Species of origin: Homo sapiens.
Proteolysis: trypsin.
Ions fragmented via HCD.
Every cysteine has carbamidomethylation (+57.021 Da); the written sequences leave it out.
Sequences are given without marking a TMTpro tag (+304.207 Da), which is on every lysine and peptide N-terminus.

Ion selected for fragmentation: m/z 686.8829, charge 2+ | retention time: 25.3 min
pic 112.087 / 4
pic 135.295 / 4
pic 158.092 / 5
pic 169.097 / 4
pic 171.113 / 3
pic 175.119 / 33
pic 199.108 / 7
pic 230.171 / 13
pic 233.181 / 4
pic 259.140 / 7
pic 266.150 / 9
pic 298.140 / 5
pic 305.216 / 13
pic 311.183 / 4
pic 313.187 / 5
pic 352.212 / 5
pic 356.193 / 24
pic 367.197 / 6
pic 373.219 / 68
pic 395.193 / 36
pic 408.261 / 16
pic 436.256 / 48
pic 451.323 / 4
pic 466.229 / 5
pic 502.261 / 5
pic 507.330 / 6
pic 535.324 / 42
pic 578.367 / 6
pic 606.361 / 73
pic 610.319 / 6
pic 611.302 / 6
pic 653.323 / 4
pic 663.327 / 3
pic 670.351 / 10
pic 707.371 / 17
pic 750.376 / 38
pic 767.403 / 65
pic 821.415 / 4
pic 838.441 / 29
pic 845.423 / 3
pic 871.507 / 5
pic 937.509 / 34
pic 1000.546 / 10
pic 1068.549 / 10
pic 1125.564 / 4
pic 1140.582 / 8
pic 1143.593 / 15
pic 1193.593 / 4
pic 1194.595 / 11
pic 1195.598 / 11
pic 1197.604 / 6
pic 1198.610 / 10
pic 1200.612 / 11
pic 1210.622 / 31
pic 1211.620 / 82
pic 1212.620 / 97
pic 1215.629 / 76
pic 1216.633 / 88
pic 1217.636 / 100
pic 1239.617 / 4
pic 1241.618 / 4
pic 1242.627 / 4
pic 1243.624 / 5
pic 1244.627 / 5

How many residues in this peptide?
10 amino acid residues.

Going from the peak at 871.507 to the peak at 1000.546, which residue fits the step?
The residue matching the gap of 129.039 is glutamate (E), residue mass 129.043.

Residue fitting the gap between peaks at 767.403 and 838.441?
Gap: 71.038 | Match: alanine (A) | Residue mass: 71.037

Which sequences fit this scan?
  MVAPPAEPTR: almost certain, 99%

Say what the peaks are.
y1 (175.119); y3 (373.219); y4 (502.261); y6 (670.351); y7 (767.403); y8 (838.441); y9 (937.509); b1 (436.256); b2 (535.324); b3 (606.361); b6 (871.507); b7 (1000.546); y1-NH3 (158.092); y2-NH3 (259.140); y3-NH3 (356.193); y6-NH3 (653.323); y7-NH3 (750.376); y8-NH3 (821.415); a1 (408.261); a2 (507.330); a3 (578.367); internal AP (169.097); internal VA (171.113); internal PT (199.108); internal APP (266.150); internal PAE (298.140); internal PPAE (395.193); imm. R-NH3 (112.087); whole tag (305.216)

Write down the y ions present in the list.
y1, y3, y4, y6, y7, y8 and y9.

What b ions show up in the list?
b1, b2, b3, b6 and b7.

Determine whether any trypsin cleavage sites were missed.
Count: 0.

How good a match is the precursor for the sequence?
Expected m/z 686.8825; deviation +0.5 ppm.